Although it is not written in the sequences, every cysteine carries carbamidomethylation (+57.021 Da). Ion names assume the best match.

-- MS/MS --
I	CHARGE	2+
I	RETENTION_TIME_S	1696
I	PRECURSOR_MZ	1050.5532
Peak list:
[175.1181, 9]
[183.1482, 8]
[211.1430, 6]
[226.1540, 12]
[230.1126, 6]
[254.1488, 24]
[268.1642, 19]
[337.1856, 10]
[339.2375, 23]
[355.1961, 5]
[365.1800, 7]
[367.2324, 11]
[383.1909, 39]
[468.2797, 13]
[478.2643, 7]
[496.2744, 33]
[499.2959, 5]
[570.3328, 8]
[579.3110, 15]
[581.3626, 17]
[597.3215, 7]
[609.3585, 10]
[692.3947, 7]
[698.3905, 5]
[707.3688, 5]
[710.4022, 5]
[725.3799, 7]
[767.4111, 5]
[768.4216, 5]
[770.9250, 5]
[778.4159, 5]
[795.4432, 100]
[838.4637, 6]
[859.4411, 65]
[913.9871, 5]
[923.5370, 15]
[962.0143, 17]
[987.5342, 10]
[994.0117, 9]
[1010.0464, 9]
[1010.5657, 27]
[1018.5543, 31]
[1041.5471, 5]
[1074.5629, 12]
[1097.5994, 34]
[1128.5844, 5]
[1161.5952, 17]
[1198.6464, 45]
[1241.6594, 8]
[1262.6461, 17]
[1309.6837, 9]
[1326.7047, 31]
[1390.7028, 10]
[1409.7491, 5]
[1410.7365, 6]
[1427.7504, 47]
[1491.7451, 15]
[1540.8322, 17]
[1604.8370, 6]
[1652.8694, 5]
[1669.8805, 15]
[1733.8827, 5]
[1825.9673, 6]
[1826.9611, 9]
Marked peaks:
175.1181,y1+ +R
859.4411,y8+
987.5342,y9+ +K
1074.5629,y10+ +S
1161.5952,y11+ +S
1262.6461,y12+ +T
1390.7028,y13+ +Q
1491.7451,y14+ +T
1604.8370,y15+ +L
1733.8827,y16+ +E
994.0117,y19++ +PGV
211.1430,b2+ +LP
268.1642,b3+ +G
367.2324,b4+ +V
496.2744,b5+ +E
609.3585,b6+ +L
710.4022,b7+ +T
838.4637,b8+ +Q
1241.6594,b12+
499.2959,y4-CH4SO+
570.3328,y5-CH4SO+
698.3905,y7-CH4SO+
795.4432,y8-CH4SO+
923.5370,y9-CH4SO+
1010.5657,y10-CH4SO+
1097.5994,y11-CH4SO+
1198.6464,y12-CH4SO+
1326.7047,y13-CH4SO+
1427.7504,y14-CH4SO+
1540.8322,y15-CH4SO+
1669.8805,y16-CH4SO+
1825.9673,y18-CH4SO+
962.0143,y19-CH4SO++
478.2643,b5-H2O+
692.3947,b7-H2O+
725.3799,b15-NH3++
183.1482,a2+
339.2375,a4+
468.2797,a5+
581.3626,a6+
1018.5543,precursor-CH4SO++
1041.5471,precursor-H2O++
254.1488,int. PGV
383.1909,int. PGVE
597.3215,int. PGVELT
1826.9611,y18-CH4SO+ 13C
Putative peptide: LPGVELTQTSSKPGAAM[Oxidation]QIR
Chance of being right: 99%
Other possibilities: none in contention
Calculated mass: 2099.1045 Da; Intensity explained: 87%; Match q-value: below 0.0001; Source protein: SusC-like TonB-dependent receptor (Fjoh_3882, A5FD25); Position in protein: 153-172; Protein's organism: Flavobacterium johnsoniae; Neutral mass: 2099.092 Da

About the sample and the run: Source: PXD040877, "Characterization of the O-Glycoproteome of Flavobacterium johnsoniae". organism=Flavobacterium johnsoniae UW101. The sample: strain: UW101; material: soluble fraction; extract: SDS-PAGE gel bands, trypsin digest. Protein cleavage by trypsin. The experiment used Orbitrap Fusion Lumos as its mass spectrometer.